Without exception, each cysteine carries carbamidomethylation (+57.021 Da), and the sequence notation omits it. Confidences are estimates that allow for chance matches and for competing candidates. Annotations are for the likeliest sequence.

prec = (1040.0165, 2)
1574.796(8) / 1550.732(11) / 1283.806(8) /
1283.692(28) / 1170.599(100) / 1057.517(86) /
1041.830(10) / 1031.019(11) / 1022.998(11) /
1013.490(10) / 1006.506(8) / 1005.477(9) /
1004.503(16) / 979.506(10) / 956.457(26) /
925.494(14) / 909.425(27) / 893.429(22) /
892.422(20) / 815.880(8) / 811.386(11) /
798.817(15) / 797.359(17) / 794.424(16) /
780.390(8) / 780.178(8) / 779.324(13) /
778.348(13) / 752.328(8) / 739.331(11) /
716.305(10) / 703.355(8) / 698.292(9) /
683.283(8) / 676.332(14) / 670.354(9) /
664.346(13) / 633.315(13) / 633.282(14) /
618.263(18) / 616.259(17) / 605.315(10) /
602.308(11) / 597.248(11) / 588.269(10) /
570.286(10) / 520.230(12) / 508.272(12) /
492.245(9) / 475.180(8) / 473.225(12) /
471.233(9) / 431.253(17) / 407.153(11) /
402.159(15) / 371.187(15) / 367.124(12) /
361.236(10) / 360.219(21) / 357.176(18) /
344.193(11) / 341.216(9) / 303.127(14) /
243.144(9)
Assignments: 360.219 y3 +VNK, 431.253 y4 +A, 956.457 y9, 1057.517 y10 +T, 1170.599 y11 +L, 1283.692 y12 +L, 633.282 b5, 909.425 b7 +YL, 243.144 y2-H2O, 893.429 y16-NH3++, 616.259 b5-NH3, 778.348 b6-H2O, 779.324 b6-NH3, 892.422 b7-NH3, 1004.503 b8-H2O, 1005.477 b8-NH3, 1031.019 precursor-H2O++, 357.176 internal-LEN, 371.187 internal-GLEA, 407.153 internal-ENY
Candidates, best first:
1) EFLENYLLTD(-18.01)EGLEAVNK | very weak
2) EFLENYLLTDE(-18.01)GLEAVNK | very weak
3) EFLENYLLTDEGLE(-18.01)AVNK | very weak
The peaks do not settle the modification site.

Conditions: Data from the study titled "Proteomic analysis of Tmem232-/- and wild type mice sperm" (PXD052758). Sample source (organism): Mus musculus. Sample conditions: material: sperm from caudal epididymis; time: 8 weeks old; multiplexed genotypes: Tmem232 knockout and wild type. Peptides were generated by digestion with trypsin. Analysis was carried out on timsTOF Pro. The peak lists were processed by MaxQuant, which moves fragments of known charge to their 1+ m/z.